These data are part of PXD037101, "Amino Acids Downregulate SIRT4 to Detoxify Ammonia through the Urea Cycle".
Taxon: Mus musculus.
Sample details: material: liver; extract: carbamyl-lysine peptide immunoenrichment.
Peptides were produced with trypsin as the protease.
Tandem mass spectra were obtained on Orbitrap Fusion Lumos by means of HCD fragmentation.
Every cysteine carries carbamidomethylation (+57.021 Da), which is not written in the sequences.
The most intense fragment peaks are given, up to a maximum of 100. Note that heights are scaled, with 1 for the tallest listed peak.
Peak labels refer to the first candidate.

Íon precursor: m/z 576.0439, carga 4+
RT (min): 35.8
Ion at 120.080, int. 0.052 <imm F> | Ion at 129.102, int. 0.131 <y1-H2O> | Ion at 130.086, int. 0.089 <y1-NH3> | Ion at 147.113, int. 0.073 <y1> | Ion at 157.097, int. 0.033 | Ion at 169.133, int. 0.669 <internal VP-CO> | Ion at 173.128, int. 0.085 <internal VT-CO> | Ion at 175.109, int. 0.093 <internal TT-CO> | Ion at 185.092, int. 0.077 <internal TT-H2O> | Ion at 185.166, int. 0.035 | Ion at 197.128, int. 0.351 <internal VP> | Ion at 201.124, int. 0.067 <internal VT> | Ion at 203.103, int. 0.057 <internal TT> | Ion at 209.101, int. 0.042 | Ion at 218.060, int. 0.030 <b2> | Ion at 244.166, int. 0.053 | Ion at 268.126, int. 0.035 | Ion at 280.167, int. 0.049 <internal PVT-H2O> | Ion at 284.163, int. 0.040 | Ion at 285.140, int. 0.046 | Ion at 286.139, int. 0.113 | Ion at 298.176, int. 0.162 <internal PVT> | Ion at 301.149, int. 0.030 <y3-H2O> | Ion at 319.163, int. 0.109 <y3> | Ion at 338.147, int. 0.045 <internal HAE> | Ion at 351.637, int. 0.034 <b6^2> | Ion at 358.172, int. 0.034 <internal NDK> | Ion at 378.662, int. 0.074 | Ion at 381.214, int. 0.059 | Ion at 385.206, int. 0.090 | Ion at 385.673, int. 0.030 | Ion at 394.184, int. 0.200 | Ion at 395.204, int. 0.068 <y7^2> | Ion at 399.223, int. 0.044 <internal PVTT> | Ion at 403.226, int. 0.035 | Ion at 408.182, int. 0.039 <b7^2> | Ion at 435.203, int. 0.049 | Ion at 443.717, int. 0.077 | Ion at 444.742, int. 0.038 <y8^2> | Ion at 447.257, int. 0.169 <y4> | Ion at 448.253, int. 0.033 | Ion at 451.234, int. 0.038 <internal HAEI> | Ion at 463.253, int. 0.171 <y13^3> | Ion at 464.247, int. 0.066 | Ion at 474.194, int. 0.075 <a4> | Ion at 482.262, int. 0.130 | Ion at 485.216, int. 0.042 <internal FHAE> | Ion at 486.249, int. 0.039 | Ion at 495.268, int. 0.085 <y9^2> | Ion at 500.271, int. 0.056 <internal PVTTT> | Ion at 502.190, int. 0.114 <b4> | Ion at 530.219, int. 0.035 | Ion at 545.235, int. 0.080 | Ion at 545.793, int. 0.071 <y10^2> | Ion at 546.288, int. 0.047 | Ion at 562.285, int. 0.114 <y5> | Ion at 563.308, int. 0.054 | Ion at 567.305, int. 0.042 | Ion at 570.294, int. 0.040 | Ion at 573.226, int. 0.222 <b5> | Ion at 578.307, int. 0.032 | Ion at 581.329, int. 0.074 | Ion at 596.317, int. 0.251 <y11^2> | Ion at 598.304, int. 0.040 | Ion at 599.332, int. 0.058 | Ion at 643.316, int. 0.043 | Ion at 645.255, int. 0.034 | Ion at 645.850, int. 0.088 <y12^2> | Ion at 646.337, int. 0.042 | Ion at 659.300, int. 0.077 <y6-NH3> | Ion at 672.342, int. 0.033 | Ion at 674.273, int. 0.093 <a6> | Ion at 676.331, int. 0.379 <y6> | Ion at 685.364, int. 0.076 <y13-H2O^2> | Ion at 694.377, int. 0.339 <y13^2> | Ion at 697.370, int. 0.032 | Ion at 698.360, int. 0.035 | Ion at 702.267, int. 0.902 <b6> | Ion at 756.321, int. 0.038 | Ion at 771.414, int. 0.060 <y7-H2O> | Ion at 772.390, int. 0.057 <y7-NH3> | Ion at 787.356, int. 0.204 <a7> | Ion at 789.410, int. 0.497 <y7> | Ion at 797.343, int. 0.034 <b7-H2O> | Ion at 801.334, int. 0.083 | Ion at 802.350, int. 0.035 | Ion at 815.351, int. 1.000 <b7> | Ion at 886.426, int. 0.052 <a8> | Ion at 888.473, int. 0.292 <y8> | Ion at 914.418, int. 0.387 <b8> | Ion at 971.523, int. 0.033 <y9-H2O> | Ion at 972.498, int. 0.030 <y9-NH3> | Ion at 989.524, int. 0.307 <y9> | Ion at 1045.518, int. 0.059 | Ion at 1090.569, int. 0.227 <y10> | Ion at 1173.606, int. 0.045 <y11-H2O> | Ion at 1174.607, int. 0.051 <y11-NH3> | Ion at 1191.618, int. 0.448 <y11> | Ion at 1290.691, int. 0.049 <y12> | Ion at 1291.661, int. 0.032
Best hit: GCFHAEIVPVTTTVLNDKGDK
Confidence: very strong, 99%
PTMs: only the fixed ones; Formula: C100H161N27O33S; Share of listed intensity explained: 81%; Bond coverage: 17 of 20; Protein: 3-ketoacyl-CoA thiolase B, peroxisomal (Acaa1b, Q8VCH0); Position in protein: 217-237